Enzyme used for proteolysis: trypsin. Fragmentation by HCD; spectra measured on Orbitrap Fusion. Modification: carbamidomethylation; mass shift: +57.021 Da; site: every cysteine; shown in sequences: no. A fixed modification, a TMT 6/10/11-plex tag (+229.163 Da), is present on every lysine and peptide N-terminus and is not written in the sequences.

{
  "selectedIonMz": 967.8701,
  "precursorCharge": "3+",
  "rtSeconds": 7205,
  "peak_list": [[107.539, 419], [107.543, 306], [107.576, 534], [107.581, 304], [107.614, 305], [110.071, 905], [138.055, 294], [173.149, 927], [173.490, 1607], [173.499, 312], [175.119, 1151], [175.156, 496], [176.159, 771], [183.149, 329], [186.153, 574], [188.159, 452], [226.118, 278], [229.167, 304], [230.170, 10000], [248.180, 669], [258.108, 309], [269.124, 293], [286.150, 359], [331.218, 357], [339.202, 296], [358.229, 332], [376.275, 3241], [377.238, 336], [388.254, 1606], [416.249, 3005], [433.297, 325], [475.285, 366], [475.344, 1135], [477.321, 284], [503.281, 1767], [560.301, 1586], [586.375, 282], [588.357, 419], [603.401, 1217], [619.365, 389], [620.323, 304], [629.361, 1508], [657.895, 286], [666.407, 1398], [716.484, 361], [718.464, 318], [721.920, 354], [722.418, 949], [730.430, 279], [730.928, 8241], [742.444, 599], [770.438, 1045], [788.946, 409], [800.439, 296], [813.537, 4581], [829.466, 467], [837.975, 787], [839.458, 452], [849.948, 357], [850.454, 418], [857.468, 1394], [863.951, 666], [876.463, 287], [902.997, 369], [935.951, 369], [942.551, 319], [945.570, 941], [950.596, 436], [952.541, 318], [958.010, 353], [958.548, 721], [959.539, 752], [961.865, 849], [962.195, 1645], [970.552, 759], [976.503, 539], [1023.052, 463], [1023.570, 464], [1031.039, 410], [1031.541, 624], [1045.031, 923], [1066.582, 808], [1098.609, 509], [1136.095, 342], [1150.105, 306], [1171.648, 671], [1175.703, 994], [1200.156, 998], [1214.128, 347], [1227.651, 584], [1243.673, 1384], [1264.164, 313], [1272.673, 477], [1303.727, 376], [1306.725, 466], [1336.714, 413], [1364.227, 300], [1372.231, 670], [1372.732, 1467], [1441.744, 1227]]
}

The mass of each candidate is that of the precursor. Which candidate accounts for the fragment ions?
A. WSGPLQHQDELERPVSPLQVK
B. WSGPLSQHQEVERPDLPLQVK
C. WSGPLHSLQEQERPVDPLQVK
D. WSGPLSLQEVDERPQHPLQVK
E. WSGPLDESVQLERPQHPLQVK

Choice D (WSGPLSLQEVDERPQHPLQVK).

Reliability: 99%
Matched peaks:
mz,ion
110.071,imm. H
226.118,internal PQ
230.170,whole tag
258.108,internal QE
286.150,internal ER
339.202,internal PLQ
376.275,y1
388.254,a1
416.249,b1
475.285,a2
475.344,y2
503.281,b2
560.301,b3
586.375,y3-NH3
588.357,y8++
603.401,y3
657.895,y9-NH3++
666.407,y9++
716.484,y4
721.920,y10-H2O++
722.418,y10-NH3++
730.928,y10++
742.444,a5
770.438,b5
800.439,y19+++
813.537,y5
829.466,y12-NH3++
837.975,y12++
839.458,b6-H2O
857.468,b6
863.951,b13++
942.551,a7
950.596,y6
952.541,b7-H2O
958.010,y14-NH3++
961.865,prec-H2O+++
962.195,prec-NH3+++
970.552,b7
976.503,b15++
1045.031,b16++
1066.582,y16++
1098.609,b8
1150.105,b18++
1171.648,y18++
1175.703,y8
1200.156,y19++
1214.128,b19++
1227.651,b9
1243.673,y20++
1441.744,b11